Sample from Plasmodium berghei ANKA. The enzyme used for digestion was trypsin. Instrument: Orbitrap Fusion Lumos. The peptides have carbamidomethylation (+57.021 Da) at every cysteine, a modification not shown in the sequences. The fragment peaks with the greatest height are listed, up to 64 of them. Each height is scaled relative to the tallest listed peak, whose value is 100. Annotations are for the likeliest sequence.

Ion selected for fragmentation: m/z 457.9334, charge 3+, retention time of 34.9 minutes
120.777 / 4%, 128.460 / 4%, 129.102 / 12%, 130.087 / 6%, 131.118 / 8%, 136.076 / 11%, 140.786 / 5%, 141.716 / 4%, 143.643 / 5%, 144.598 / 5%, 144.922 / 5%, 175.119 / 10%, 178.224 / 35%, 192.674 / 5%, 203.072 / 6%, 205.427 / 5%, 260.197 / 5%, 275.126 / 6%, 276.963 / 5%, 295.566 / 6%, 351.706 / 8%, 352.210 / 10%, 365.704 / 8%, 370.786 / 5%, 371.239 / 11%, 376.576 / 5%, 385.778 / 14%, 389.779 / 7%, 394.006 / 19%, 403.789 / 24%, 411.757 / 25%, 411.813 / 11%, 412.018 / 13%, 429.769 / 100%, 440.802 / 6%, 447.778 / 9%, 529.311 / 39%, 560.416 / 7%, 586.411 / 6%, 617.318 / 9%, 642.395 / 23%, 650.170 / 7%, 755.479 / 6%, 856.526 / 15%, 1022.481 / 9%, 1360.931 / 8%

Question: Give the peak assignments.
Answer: 175.119 is y1, 371.239 is y3, 529.311 is y5, 642.395 is y6, 755.479 is y7, 856.526 is y8, 617.318 is b5, 365.704 is b6++

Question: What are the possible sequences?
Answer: IQHHTLLASPVR (confidence 99%)

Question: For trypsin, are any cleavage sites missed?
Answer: No, none.

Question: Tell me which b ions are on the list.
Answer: b5 and b6.

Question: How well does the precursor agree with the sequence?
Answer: Error +0.1 ppm vs. calculated m/z 457.9334.

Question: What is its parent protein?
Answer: Alpha-2-macroglobulin (A2M, Q7SIH1, Bos taurus), residues 699 to 710.